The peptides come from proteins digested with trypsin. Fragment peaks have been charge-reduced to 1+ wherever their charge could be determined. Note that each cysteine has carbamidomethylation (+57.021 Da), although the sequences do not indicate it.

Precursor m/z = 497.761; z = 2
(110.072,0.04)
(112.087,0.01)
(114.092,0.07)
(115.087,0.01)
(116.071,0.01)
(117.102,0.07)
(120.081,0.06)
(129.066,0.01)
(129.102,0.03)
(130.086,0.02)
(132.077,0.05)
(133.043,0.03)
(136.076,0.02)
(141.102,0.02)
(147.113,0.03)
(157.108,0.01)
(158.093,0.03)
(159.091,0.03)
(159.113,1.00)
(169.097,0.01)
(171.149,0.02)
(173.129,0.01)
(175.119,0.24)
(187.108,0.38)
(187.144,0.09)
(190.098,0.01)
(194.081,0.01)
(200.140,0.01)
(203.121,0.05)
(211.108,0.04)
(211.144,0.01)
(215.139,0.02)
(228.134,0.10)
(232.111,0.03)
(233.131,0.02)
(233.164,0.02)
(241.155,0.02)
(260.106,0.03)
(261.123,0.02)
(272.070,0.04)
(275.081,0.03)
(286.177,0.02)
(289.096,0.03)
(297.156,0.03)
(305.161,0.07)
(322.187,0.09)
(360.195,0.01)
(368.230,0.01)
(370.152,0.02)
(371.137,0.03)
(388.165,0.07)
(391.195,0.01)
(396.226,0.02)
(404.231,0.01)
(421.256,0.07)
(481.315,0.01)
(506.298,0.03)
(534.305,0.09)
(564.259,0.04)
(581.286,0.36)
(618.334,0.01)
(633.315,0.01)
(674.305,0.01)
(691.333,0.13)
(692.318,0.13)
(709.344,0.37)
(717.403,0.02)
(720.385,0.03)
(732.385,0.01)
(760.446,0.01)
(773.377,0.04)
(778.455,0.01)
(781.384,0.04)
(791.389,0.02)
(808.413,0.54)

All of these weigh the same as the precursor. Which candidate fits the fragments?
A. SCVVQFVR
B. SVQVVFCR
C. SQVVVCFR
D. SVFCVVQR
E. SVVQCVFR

SVVQCVFR, option E. The number of matched b and y ions is 2 for A, 4 for B, 3 for C, 3 for D and 8 for E.

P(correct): 99%
Peak assignments: 112.087 R-NH3 immonium, 120.081 F immonium, 133.043 C(cam) immonium, 157.108 y1-H2O+, 158.093 y1-NH3+, 159.113 a2+, 169.097 b2-H2O+, 175.119 y1+, 187.108 b2+, 200.140 internal VQ-CO, 228.134 internal VQ, 232.111 internal CV-CO, 260.106 internal CV, 286.177 b3+, 289.096 internal QC, 305.161 y2-NH3+, 322.187 y2+, 388.165 internal VQC, 396.226 b4-H2O+, 404.231 y3-NH3+, 421.256 y3+, 564.259 y4-NH3+, 581.286 y4+, 692.318 y5-NH3+, 709.344 y5+, 791.389 y6-NH3+, 808.413 y6+